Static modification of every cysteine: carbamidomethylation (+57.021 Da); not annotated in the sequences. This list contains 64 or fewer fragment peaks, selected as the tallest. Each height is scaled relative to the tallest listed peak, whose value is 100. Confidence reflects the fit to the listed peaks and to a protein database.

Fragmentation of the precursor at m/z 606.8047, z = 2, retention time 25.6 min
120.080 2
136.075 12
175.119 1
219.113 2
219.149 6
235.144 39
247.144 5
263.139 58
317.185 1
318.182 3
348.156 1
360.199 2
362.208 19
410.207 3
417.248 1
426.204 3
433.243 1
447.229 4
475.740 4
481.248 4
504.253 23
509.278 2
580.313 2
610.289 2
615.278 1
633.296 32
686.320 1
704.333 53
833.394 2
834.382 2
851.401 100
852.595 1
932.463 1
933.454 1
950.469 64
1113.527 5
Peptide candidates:
1. VYVFAEGSNAR, 99%
Elemental formula: C54H81N15O17 | Theoretical neutral mass: 1211.5935 Da | Precursor error: +1.1 ppm | Bond coverage: 9 of 10 | Source protein: Putative oxidoreductasec (FEAC_04140, A0A0D8FWK3) | Species: Ferrimicrobium acidiphilum | Precursor neutral mass: 1211.595 Da
Fragment assignments: 175.12 = y(1); 360.20 = y(3); 447.23 = y(4); 504.25 = y(5); 633.30 = y(6); 704.33 = y(7); 851.40 = y(8); 426.20 = y(8)++; 950.47 = y(9); 475.74 = y(9)++; 1113.53 = y(10); 263.14 = b(2); 362.21 = b(3); 509.28 = b(4); 580.31 = b(5); 686.32 = y(7)-H2O; 833.39 = y(8)-H2O; 834.38 = y(8)-NH3; 932.46 = y(9)-H2O; 235.14 = a(2); 219.11 = FA internal; 219.15 = VF-CO internal; 247.14 = VF internal; 318.18 = VFA internal; 348.16 = FAE internal; 410.21 = YVF internal; 481.25 = YVFA internal; 120.08 = imm F; 136.08 = imm Y

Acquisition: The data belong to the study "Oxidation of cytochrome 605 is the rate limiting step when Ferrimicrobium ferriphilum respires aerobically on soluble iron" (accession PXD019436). The sample analysed here came from Ferrimicrobium acidiphilum DSM 19497. Experimental condition: strain: DSM 19497; material: cells. Digest: trypsin. Precursors were fragmented using HCD; instrument: Orbitrap Fusion.